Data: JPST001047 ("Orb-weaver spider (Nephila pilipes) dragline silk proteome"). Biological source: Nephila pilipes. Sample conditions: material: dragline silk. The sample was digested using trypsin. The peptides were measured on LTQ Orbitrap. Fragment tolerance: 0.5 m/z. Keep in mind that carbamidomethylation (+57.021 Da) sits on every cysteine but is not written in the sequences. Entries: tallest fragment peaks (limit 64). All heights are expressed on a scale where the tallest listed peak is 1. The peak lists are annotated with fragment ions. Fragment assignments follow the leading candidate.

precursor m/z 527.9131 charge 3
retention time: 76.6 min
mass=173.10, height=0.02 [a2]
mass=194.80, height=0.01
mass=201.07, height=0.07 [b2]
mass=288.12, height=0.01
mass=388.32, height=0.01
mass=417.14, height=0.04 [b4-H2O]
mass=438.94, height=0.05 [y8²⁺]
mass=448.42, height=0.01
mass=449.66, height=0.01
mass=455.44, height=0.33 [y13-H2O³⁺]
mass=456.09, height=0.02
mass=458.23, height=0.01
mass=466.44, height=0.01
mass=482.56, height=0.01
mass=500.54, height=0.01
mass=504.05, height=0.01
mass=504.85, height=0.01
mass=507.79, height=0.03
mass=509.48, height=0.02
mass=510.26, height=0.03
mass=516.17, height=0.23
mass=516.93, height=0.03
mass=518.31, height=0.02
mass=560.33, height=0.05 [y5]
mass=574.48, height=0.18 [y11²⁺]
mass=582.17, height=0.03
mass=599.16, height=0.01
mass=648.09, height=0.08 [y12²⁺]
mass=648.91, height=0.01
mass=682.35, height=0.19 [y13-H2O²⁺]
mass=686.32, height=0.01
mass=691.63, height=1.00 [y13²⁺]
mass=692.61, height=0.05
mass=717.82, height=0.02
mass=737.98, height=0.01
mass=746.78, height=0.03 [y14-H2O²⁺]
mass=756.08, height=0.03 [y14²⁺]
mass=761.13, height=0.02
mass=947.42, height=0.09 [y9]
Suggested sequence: AESFSIANSDGN(deam)GRR (confidence 95%)
Calculated mass: 1580.7179 Da
Precursor mass error: -0.3 ppm
Bond coverage: 7 of 14
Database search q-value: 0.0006
Protein: Uncharacterized protein (NPIL_72661, A0A8X6MMH5)
Species: Nephila pilipes
Order taken from the database: S5-I6, N8-D10, G11-R15